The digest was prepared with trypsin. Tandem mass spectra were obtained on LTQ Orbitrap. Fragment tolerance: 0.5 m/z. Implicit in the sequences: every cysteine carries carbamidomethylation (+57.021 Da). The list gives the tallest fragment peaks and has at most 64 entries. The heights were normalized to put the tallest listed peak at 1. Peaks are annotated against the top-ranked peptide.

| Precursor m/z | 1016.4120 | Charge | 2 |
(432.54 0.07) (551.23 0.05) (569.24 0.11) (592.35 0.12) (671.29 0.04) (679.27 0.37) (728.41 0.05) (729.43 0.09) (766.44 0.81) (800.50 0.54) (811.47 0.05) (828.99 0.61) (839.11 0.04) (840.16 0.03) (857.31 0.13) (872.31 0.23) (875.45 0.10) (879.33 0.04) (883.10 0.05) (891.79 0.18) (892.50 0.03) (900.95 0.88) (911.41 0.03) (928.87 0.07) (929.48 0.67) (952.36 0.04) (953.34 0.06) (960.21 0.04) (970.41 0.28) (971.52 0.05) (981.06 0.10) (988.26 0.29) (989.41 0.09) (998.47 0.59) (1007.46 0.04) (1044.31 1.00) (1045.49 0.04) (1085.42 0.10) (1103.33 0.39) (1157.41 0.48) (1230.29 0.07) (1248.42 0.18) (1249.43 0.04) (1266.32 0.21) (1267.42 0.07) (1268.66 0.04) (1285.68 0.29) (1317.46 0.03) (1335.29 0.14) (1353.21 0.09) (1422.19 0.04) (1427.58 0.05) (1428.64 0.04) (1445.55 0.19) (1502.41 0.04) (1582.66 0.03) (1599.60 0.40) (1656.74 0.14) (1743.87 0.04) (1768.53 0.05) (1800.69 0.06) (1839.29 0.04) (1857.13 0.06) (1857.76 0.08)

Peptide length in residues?
The peptide has 18 residues.

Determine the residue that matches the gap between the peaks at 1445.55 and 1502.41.
Gap of 56.86 observed, consistent with residue mass 57.02 for glycine (G).

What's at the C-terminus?
R = arginine.

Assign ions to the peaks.
569.24 = b7-H2O, 592.35 = y4, 679.27 = y5, 729.43 = b8-H2O, 766.44 = y6, 800.50 = y13^2, 828.99 = y14^2, 857.31 = b9-H2O, 872.31 = y15^2, 875.45 = b9, 891.79 = y16-H2O^2, 900.95 = y16^2, 911.41 = y7-H2O, 929.48 = y7, 970.41 = b10-H2O, 971.52 = b10-H2O+i, 981.06 = y17^2, 988.26 = b10, 989.41 = b10+i, 1007.46 = precursor-H2O^2, 1044.31 = y8, 1045.49 = y8+i, 1085.42 = b11-H2O, 1103.33 = b11, 1157.41 = y9, 1248.42 = b12-H2O, 1266.32 = b12, 1285.68 = y10, 1335.29 = b13-H2O, 1353.21 = b13, 1427.58 = y11-H2O, 1445.55 = y11, 1502.41 = y12, 1599.60 = y13, 1656.74 = y14, 1743.87 = y15, 1768.53 = b16-H2O, 1800.69 = y16, 1857.76 = b17

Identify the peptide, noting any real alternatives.
ACGSGPGCQIDYSSCWAR - 0.99

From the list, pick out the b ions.
b9, b10, b11, b12, b13 and b17.

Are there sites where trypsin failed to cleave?
None.